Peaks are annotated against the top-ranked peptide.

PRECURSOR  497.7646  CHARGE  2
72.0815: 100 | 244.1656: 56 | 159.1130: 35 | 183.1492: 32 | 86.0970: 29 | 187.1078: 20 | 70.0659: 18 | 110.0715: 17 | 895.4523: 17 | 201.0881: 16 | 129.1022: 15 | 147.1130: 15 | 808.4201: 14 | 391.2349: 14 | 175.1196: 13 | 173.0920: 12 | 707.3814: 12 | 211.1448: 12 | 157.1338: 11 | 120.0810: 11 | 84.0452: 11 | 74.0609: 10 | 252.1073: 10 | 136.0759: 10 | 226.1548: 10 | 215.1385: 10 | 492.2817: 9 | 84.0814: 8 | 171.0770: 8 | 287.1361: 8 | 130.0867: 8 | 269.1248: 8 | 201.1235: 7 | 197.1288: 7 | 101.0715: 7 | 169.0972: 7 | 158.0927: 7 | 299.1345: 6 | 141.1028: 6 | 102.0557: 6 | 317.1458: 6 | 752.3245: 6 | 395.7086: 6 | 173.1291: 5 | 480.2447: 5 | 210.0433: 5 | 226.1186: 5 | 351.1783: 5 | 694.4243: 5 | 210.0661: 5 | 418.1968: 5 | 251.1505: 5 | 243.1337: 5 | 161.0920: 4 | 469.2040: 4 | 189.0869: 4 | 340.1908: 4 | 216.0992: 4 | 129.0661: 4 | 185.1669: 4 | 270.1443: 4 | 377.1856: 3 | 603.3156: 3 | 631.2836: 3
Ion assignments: imm. P at 70.0659, imm. V at 72.0815, imm. T at 74.0609, imm. Q-NH3 at 84.0452, imm. K-NH3 at 84.0814, imm. Q at 101.0715, imm. F at 120.0810, y1-H2O at 129.1022, y1-NH3 at 130.0867, y1 at 147.1130, a2 at 159.1130, int(ST-CO) at 161.0920, b2-H2O at 169.0972, int(ST-H2O) at 171.0770, b2 at 187.1078, int(ST) at 189.0869, int(SQ) at 216.0992, y2-H2O at 226.1548, y2 at 244.1656, b3-H2O at 270.1443, int(TSQ-H2O) at 299.1345, int(TSQ) at 317.1458, y3 at 391.2349, y7-H2O 2+ at 395.7086, int(TSQT) at 418.1968, y4 at 492.2817, y5-NH3 at 603.3156, y7 at 808.4201, y8 at 895.4523
Sequences that fit: {"VSTSQTFPK": "high, 99%"}
Calculated mass: 993.5131 Da; Mass error: +1.5 ppm; Matched intensity: 59%; Protein: beta-N-acetylhexosaminidase (hex-3, G5EDG9); Residues: 569-577; Species: Caenorhabditis elegans; Precursor neutral mass: 993.515 Da

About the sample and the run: Species in the dataset: Caenorhabditis elegans and Homo sapiens. Proteolytic enzyme: trypsin. Run on Q Exactive HF, fragmented with HCD.